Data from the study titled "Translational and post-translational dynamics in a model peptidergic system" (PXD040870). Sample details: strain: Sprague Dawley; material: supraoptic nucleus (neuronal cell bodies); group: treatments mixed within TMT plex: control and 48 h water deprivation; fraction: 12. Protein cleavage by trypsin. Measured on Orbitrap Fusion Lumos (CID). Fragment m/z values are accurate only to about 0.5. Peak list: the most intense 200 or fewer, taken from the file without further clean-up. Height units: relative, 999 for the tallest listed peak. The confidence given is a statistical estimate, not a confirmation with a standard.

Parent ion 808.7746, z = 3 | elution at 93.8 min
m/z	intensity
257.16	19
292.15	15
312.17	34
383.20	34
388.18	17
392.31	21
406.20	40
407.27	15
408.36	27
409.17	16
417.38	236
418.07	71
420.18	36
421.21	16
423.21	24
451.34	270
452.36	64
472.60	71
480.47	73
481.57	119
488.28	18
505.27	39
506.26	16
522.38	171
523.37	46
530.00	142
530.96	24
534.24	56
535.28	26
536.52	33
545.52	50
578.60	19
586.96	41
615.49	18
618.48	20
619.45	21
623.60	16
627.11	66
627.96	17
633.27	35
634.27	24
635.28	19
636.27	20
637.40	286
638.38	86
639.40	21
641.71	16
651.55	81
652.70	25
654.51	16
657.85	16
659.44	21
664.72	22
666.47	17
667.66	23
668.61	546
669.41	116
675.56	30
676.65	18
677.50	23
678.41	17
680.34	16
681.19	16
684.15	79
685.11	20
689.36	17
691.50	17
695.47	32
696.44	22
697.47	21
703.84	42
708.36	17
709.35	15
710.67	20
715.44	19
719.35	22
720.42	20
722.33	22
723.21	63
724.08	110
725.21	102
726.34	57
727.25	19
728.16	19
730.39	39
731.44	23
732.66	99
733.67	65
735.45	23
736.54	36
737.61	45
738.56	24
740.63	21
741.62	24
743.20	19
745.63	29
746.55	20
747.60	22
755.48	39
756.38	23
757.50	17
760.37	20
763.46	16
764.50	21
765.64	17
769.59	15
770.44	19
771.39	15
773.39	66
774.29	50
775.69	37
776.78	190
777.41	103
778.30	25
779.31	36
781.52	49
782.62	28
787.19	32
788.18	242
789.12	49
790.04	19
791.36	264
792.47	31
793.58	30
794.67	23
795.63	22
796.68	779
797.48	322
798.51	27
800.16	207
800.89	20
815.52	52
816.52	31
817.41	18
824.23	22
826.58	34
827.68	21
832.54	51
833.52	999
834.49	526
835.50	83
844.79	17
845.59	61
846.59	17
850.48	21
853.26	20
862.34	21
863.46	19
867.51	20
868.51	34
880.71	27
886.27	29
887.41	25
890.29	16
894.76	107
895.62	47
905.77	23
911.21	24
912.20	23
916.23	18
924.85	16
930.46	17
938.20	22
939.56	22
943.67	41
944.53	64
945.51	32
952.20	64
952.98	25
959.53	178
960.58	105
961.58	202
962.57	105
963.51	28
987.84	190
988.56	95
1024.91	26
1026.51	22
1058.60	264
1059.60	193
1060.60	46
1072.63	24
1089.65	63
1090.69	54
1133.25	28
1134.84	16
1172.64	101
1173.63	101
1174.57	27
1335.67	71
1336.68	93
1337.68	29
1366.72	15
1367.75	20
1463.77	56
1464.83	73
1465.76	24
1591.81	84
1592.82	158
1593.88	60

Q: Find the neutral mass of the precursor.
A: Evaluating 3 × (m/z − 1.00728) gives 2423.302 Da.

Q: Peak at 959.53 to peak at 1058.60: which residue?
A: The distance between the peaks is 99.07, which fits the residue mass of valine (V), 99.07.

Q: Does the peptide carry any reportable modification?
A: Yes. The peptide carries the following: a TMTpro tag on the N-terminus and a TMTpro tag on K16.

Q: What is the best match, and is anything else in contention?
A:
1. (tmtpro)-SLGYAYVNYQQPVDAK(tmtpro) (0.99)

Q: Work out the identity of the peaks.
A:
m/z 451.34: y1+
m/z 522.38: y2+
m/z 637.40: y3+
m/z 736.54: y4+
m/z 833.52: y5+
m/z 417.38: y5++
m/z 961.58: y6+
m/z 481.57: y6++
m/z 1089.65: y7+
m/z 850.48: y12++
m/z 392.31: b1+
m/z 959.53: b6+
m/z 1058.60: b7+
m/z 530.00: b7++
m/z 1172.64: b8+
m/z 1335.67: b9+
m/z 668.61: b9++
m/z 1463.77: b10+
m/z 732.66: b10++
m/z 1591.81: b11+
m/z 796.68: b11++
m/z 894.76: b13++
m/z 987.84: b15++
m/z 1072.63: y7-NH3+
m/z 452.36: y1+ isotope
m/z 523.37: y2+ isotope
m/z 638.38: y3+ isotope
m/z 834.49: y5+ isotope
m/z 962.57: y6+ isotope
m/z 1059.60: b7+ isotope
m/z 1090.69: y7+ isotope

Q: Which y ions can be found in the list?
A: y1, y2, y3, y4, y5, y6, y7 and y12.

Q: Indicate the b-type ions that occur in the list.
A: b1, b6, b7, b8, b9, b10, b11, b13 and b15.